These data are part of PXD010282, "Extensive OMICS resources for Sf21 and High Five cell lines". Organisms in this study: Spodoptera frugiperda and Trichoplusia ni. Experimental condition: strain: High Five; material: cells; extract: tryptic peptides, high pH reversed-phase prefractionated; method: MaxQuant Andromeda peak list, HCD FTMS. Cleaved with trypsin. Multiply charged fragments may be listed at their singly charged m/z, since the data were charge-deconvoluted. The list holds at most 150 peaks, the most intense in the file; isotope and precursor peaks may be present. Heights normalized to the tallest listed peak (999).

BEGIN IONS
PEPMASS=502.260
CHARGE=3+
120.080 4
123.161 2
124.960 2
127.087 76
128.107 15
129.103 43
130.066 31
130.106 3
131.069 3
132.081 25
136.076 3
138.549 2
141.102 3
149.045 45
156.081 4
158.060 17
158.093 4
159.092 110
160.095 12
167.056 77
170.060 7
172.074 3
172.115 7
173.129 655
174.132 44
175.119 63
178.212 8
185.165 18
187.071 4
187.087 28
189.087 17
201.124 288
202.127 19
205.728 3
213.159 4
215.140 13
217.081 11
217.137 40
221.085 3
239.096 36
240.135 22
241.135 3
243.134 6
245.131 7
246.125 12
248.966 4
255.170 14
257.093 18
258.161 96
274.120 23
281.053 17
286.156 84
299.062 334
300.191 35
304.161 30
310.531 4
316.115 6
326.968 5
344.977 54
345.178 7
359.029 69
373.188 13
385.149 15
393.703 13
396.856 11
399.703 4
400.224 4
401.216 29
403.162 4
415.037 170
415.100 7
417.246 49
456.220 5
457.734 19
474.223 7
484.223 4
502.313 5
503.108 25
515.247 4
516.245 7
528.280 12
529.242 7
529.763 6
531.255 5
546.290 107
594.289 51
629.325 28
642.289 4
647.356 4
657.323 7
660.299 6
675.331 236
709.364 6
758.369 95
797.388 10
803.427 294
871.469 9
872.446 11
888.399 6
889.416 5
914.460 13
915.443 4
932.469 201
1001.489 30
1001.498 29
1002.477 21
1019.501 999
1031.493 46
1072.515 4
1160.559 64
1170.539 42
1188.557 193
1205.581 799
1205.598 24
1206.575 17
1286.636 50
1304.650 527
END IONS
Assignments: y1 +R = 175.119 | y2 +E = 304.161 | y3 +I = 417.246 | y4 +E = 546.290 | y5 +E = 675.331 | y6 +K = 803.427 | y7 +E = 932.469 | y8 +S = 1019.501 | y9 +W = 1205.581 | y10 +V = 1304.650 | y11 2+ +L = 709.364 | b2 +SL = 201.124 | b3 +V = 300.191 | y1-NH3 = 158.093 | y4-H2O = 528.280 | y5-H2O = 657.323 | y6-NH3 2+ = 393.703 | y7-H2O = 914.460 | y7-NH3 = 915.443 | y7-H2O 2+ = 457.734 | y8-H2O = 1001.489 | y8-NH3 = 1002.477 | y9-NH3 = 1188.557 | y9-H2O 2+ = 594.289 | y10-H2O = 1286.636 | a2 = 173.129 | int LV-CO = 185.165 | int SE-CO = 189.087 | int LV = 213.159 | int EI-CO = 215.140 | int SE = 217.081 | int EI = 243.134 | int WS-CO = 246.125 | int VW-CO = 258.161 | int WS = 274.120 | int VW = 286.156 | int SEK = 345.178 | int VWS = 373.188 | int WSE-H2O = 385.149 | int WSE = 403.162 | int SEKE = 474.223 | int WSEK = 531.255 | immonium W = 159.092 | immonium W 13C = 160.095 | a2 13C = 174.132 | b2 13C = 202.127 | y9 13C = 1206.575
Sequence: SLVWSEKEEIER (confidence 0.99)
Molecular formula: C66H105N17O23
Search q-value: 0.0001
Protein: Leukotriene A-4 hydrolase isoform X1 (LOC113504874, A0A7E5WQX7)
Position in protein: 255-266
Protein's organism: Trichoplusia ni
Precursor neutral mass: 1503.758 Da
Residues the ladder does not order: none